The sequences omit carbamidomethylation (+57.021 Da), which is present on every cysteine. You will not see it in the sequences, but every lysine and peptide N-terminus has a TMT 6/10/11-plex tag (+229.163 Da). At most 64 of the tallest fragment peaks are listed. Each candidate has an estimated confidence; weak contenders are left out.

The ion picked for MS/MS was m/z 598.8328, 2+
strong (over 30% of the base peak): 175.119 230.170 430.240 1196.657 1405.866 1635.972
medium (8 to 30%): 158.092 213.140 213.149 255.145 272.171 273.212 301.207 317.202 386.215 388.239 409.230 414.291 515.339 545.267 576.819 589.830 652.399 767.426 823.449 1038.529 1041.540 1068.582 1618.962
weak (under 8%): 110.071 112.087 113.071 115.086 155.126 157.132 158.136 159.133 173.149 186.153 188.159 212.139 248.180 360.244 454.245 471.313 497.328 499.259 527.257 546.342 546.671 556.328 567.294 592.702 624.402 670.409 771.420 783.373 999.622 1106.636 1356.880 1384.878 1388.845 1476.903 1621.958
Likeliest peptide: ALTHN[Deamidated]GTPR (99%)
Modified residues: deamidation on N5 | Mass error: -0.1 ppm | Matched intensity: 54% | Bonds covered: 7 of 8 | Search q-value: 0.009 | Protein match: Ras-related GTP-binding protein C (RRAGC, Q9HB90)
Peak labels: 110.07 is immonium H; 112.09 is immonium R-NH3; 158.09 is y1-NH3; 175.12 is y1; 230.17 is whole tag; 255.15 is y2-NH3; 272.17 is y2; 273.21 is a1; 301.21 is b1; 414.29 is b2; 430.24 is y4; 454.25 is b7-H2O++; 497.33 is b3-H2O; 515.34 is b3; 527.26 is y5-H2O; 545.27 is y5; 589.83 is prec-H2O++; 624.40 is a4; 652.40 is b4; 767.43 is b5; 783.37 is y7; 1196.66 is prec

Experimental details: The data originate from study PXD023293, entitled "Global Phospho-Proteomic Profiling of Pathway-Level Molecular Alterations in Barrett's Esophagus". Sample origin: Homo sapiens. Pilot study mapping proteome and phosphoproteome changes in Barrett's esophagus lesions versus paired adjacent normal squamous tissue and biopsies from non-Barrett's patients. Two cohorts of ten biopsies each (discovery, deeply fractionated; validation, shallow) were TMT-multiplexed, with phosphopeptide enrichment. Peptides were produced with trypsin as the protease. Instrument | Q Exactive HF-X. Where isotope peaks gave a fragment's charge, it was converted to its singly charged m/z.